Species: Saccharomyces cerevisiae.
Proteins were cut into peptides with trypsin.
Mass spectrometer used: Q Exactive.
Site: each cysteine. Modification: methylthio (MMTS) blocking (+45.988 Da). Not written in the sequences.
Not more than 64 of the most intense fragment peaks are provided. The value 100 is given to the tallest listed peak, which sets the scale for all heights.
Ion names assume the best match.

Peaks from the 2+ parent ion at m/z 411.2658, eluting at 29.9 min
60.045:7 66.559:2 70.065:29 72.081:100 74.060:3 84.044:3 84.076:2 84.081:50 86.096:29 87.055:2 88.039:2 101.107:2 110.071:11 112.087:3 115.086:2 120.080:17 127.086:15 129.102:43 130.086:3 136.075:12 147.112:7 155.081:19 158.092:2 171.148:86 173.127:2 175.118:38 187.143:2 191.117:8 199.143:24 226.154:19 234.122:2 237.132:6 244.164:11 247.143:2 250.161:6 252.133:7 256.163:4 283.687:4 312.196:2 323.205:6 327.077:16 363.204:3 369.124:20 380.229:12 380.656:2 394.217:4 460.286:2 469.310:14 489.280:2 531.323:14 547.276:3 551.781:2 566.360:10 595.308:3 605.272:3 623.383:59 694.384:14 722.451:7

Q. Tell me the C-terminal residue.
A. That is lysine (K).

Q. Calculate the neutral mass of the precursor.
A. In daltons, 820.517, from (m/z − 1.00728) × 2.

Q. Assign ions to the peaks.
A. 147.112 y1 +K | 244.164 y2 +P | 469.310 y4 +PK | 566.360 y5 +P | 283.687 y5++ | 623.383 y6 +G | 312.196 y6++ | 722.451 y7 +V | 199.143 b2 +VV | 256.163 b3 +G | 129.102 y1-H2O | 130.086 y1-NH3 | 226.154 y2-H2O | 171.148 a2 | 127.086 internal GP-CO | 155.081 internal GP | 252.133 internal GPP | 323.205 internal PPK | 380.229 internal GPPK | 70.065 immonium P | 72.081 immonium V | 84.081 immonium K-NH3 | 101.107 immonium K

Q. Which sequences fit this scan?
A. VVGPPKPK [0.99]

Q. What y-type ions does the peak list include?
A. y1, y2, y4, y5, y6 and y7.

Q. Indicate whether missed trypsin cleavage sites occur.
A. No missed sites.